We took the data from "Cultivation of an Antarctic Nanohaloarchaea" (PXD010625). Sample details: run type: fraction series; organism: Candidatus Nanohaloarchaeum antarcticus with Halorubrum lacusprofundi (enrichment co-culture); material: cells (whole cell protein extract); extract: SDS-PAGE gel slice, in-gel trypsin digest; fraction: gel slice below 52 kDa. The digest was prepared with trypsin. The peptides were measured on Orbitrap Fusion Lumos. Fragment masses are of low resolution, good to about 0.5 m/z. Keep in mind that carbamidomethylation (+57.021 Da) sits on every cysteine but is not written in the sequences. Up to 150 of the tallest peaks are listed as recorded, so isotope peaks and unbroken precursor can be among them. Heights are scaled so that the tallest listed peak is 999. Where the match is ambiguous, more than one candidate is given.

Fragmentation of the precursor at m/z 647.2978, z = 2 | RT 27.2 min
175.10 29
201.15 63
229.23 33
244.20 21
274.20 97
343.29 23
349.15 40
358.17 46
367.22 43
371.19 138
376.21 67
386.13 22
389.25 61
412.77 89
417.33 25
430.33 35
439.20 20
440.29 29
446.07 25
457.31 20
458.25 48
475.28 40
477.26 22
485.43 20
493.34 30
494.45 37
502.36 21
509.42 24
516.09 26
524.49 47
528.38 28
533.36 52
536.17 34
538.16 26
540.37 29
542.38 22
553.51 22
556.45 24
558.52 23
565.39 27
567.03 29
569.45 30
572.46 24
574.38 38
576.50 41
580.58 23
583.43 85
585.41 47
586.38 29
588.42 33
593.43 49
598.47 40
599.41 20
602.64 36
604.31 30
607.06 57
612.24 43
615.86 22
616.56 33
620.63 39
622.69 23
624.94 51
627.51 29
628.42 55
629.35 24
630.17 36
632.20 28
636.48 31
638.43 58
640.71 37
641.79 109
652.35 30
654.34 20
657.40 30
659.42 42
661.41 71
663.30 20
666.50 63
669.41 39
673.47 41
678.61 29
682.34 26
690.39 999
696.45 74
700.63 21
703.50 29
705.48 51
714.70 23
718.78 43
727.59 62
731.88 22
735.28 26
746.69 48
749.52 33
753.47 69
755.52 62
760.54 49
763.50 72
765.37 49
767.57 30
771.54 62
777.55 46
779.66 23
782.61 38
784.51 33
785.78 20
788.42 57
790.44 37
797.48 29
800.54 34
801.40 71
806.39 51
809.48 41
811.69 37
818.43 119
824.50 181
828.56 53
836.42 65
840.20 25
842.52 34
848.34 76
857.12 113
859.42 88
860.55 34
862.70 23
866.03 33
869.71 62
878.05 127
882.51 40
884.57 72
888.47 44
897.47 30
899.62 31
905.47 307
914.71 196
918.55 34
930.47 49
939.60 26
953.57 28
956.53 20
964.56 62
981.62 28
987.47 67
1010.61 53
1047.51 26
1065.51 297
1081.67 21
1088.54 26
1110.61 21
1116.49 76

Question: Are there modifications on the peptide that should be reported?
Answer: Modifications to report: none.

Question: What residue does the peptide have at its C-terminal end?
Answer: It is arginine (R).

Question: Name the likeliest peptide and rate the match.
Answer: {"EVCSQPGFDVR": "99%"}

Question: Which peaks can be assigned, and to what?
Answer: 175.10 [y1]; 201.15 [a2]; 229.23 [b2]; 274.20 [y2]; 371.19 [b3-H2O or y3-H2O]; 604.31 [b5]; 690.39 [y6]; 818.43 [y7]; 905.47 [y8]; 1047.51 [y9-H2O]; 1065.51 [y9]

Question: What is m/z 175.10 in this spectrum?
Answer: That's y1 at m/z 175.10, in other words the last residue (R), charge 1+.

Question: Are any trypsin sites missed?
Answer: None were missed.

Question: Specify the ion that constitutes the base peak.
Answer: What appears at m/z 690.39 is y6, namely the last 6 residues (PGFDVR), charge 1+.

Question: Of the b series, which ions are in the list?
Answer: b2 and b5.